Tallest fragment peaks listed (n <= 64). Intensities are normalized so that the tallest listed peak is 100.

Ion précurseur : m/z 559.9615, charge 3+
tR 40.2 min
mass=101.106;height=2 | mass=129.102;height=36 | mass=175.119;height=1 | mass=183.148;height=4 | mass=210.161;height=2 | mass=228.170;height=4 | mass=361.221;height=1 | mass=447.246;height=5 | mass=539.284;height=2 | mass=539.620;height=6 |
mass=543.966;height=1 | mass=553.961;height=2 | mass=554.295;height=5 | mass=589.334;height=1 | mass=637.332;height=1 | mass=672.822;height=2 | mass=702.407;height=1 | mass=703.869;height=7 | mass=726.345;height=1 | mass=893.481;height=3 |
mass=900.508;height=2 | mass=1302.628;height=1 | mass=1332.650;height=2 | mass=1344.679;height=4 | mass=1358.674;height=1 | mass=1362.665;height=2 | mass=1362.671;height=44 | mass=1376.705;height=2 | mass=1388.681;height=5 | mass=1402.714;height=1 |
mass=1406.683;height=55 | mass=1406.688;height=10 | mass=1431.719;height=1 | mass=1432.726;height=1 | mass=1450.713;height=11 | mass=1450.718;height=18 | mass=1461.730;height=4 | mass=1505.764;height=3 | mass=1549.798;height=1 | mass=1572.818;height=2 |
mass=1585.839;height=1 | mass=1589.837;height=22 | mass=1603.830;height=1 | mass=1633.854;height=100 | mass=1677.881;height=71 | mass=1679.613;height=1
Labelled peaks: none made
First choice: unknown
Measured neutral mass: 1676.863 Da

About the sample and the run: The study covers Pan troglodytes and Pongo pygmaeus. Proteins were proteolysed with trypsin. Spectrometer: Orbitrap Fusion.